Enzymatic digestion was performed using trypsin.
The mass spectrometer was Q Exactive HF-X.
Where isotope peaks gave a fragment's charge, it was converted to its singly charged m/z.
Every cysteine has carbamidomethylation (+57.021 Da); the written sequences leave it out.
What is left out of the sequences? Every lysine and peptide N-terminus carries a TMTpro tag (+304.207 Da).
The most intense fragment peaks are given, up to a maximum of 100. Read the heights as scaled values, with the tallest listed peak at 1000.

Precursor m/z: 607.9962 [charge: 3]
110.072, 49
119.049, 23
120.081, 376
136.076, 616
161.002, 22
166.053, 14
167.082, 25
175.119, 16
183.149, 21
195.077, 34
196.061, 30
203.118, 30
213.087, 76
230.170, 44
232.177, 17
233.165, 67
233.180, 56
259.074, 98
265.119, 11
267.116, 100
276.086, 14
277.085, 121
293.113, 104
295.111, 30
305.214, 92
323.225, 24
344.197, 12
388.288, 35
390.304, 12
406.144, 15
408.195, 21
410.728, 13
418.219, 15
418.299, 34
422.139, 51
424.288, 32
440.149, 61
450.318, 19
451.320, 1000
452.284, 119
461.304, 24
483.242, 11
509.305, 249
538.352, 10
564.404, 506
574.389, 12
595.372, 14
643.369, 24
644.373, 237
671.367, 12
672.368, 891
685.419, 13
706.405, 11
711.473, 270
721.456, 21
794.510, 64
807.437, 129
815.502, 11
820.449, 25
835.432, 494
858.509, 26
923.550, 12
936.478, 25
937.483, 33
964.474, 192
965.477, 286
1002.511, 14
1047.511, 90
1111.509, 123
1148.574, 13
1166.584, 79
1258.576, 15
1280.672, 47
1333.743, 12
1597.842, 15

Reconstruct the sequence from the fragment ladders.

The precursor ion at m/z 607.9962 carries charge 3+, so its neutral mass is 1820.967 Da.

The y ladder begins at 19.018 (water plus a proton) and is read from the C-terminus:
y1 451.320: +432.302 = K(+304.21)
y2 564.404: +113.084 = L/I
y3 711.473: +147.069 = F
y4 858.509: +147.036 = M(+15.99)
Gap from the last y ion to MH+: 963.47 = an unassigned stretch

b ladder (N-terminus first), start = proton (1.007):
b1 452.284: +451.277 = F with the terminal +304.21
b2 509.305: +57.021 = G
b3 672.368: +163.063 = Y
b4 835.432: +163.064 = Y
b5 964.474: +129.042 = E
b6 1111.509: +147.035 = M(+15.99)
b7 1258.576: +147.067 = F
End of the b ladder to MH+ - H2O: 545.39 = a mass that would fit K(+304.21) + L/I

FGYYEM[Oxidation]FIK, calculated mass 1820.967 Da, is the peptide that was matched. The mass differences alone cannot distinguish L from I.

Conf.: 99%
Peak annotations: y1+ at 451.320 | b3+ at 672.368 | Y immonium at 136.076 | y2+ at 564.404 | b4+ at 835.432 | F immonium at 120.081 | y3+ at 711.473 | b2+ at 509.305 | a3+ at 644.373 | b5+ at 964.474 | a4+ at 807.437 | b6+ at 1111.509 | int(EM[Oxidation]) at 277.085 | b1+ at 452.284 | int(YE) at 293.113 | int(M[Oxidation]F-CO) at 267.116 | int(EM[Oxidation]-H2O) at 259.074 | cleaved tag at 305.214 | b6-CH4SO+ at 1047.511 | y4-CH4SO+ at 794.510 | int(YEM[Oxidation]) at 440.149 | int(YEM[Oxidation]-H2O) at 422.139 | a1+ at 424.288 | int(M[Oxidation]F) at 295.111 | y4+ at 858.509 | a5+ at 936.478 | int(M[Oxidation]FI) at 408.195 | b7+ at 1258.576 | y5-CH4SO+ at 923.550 | int(YE-CO) at 265.119